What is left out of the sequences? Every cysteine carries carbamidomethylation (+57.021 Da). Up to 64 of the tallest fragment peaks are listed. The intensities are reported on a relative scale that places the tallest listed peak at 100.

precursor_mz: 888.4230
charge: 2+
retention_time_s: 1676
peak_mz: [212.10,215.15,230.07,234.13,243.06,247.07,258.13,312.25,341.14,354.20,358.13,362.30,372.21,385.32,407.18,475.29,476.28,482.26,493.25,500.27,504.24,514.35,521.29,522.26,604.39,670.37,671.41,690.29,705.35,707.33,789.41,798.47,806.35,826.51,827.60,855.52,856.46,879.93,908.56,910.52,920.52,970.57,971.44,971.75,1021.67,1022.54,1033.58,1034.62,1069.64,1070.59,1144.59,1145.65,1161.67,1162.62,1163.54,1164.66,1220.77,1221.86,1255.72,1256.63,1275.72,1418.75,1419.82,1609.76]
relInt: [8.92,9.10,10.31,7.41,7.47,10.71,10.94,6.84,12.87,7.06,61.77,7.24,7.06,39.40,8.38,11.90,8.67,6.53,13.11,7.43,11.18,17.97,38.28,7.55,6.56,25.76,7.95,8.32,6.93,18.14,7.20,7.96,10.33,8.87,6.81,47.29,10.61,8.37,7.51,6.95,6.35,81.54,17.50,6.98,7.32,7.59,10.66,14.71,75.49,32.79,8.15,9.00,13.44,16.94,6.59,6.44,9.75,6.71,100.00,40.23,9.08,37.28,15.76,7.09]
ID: NDQYWVDGQGVEPIR
Est. probability: 0.99
PTMs: none
Molecular formula: C78H114N22O26
Precursor error: +2.2 ppm
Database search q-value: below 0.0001
Taxon: Nitrosopumilus maritimus
Precursor neutral mass: 1774.831 Da
Peak identities: b2-H2O+ (212.10) | b2+ (230.07) | b3-NH3+ (341.14) | b3+ (358.13) | y3+ (385.32) | a4+ (493.25) | b4-NH3+ (504.24) | y4+ (514.35) | b4+ (521.29) | b4+ M+1 (522.26) | y6+ (670.37) | y6+ M+1 (671.41) | b5-NH3+ (690.29) | b5+ (707.33) | b6-NH3+ (789.41) | y7+ (798.47) | b6+ (806.35) | y8+ (855.52) | y8+ M+1 (856.46) | y9+ (970.57) | y9+ M+1 (971.44) | y10+ (1069.64) | y10+ M+1 (1070.59) | b10-H2O+ (1145.65) | b10+ (1163.54) | y11+ (1255.72) | y11+ M+1 (1256.63) | y12+ (1418.75) | y12+ M+1 (1419.82)

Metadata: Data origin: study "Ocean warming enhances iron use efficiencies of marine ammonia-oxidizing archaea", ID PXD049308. The biological material was derived from Nitrosopumilus maritimus SCM1. Sample conditions: strain: SCM1; material: whole cells; medium: trace metal clean medium with 1 mM ammonia. The digesting enzyme was trypsin. Run on Orbitrap Fusion. MS2 resolution: low (0.5 m/z tolerance).